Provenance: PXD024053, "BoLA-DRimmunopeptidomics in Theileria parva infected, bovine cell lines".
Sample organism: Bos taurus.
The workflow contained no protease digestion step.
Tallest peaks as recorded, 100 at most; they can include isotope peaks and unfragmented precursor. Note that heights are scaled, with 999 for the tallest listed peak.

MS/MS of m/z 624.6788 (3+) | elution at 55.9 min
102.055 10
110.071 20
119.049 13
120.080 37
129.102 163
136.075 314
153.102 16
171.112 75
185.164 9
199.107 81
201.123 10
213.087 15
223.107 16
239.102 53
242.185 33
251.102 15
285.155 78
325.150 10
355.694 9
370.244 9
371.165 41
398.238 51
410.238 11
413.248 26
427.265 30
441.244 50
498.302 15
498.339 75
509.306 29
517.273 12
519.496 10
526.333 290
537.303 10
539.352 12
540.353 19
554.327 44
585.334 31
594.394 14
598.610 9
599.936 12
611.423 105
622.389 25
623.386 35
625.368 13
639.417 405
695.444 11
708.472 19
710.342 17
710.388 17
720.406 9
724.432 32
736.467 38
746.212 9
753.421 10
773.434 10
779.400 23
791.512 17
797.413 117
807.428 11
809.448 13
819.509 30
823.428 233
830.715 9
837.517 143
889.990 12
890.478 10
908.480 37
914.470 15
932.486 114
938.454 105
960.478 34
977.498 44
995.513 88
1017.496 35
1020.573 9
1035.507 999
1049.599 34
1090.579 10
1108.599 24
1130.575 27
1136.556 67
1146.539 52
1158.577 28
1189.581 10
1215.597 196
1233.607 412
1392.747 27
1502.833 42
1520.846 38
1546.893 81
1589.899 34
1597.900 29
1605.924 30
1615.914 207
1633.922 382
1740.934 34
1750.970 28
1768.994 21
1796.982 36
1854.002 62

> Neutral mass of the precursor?
The expression (m/z − 1.00728) × 3 evaluates to 1871.015 Da.

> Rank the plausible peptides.
IKGQVIPTPDIRIDSYG 99%

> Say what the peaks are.
y9 at 1035.507; y11 at 1233.607; b6 at 639.417; b15 at 1633.922; immonium Y at 136.075; b5 at 526.333; y7 at 823.428; b15-H2O at 1615.914; y11-H2O at 1215.597; b8 at 837.517; y8 at 938.454; a6 at 611.423; b14 at 1546.893; int. PT at 199.107; int. GQV at 285.155; int. PT-CO at 171.112; a5 at 498.339; y10 at 1136.556; y2 at 239.102; int. GQVI at 398.238; b7 at 736.467; b16 at 1796.982; y9-H2O at 1017.496; y16-H2O at 1740.934; b10 at 1049.599; b2 at 242.185; b4 at 427.265; b8-H2O at 819.509; a15 at 1605.924; b5-NH3 at 509.306; int. KGQV at 413.248; b6-NH3 at 622.389; a16 at 1768.994; a7 at 708.472; y6 at 710.342; int. SY-CO at 223.107; int. DIRI at 498.302; int. SY at 251.102; int. PD at 213.087; b16-H2O²⁺ at 889.990; b4-NH3 at 410.238; b16-NH3²⁺ at 890.478